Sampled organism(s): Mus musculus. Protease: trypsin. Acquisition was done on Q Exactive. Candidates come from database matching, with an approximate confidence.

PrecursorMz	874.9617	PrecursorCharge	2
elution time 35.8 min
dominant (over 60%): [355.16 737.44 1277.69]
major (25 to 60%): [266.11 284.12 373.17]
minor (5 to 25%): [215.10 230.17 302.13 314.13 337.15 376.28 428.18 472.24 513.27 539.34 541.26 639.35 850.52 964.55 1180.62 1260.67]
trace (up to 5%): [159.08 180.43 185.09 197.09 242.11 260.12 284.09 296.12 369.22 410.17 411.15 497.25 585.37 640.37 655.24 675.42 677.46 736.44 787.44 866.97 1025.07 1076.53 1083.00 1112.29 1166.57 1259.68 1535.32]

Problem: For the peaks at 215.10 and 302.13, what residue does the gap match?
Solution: Observed 87.03, residue mass 87.03, matched to serine (S).

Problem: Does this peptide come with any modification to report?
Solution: Yes, this peptide carries acetylation on the N-terminus and a TMT 6/10/11-plex tag on K14.

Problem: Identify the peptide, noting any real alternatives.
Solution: [Acetyl]-ATSAVPSENLPTYK[TMT6plex] - 99%

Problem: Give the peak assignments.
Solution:
| m/z | ion |
|---|---|
| 159.08 | internal SA |
| 185.09 | internal PS |
| 197.09 | b2-H2O |
| 215.10 | b2 |
| 230.17 | tag ion |
| 242.11 | internal TSA-H2O |
| 260.12 | internal TSA |
| 284.12 | b3-H2O |
| 296.12 | internal PSE-H2O |
| 302.13 | b3 |
| 314.13 | internal PSE |
| 355.16 | b4-H2O |
| 373.17 | b4 |
| 376.28 | y1 |
| 428.18 | internal PSEN |
| 472.24 | b5 |
| 539.34 | y2 |
| 541.26 | internal PSENL |
| 639.35 | y9 2+ |
| 737.44 | y4 |
| 850.52 | y5 |
| 1259.68 | y9-H2O |
| 1260.67 | y9-NH3 |
| 1277.69 | y9 |

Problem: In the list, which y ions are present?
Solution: y1, y2, y4, y5 and y9.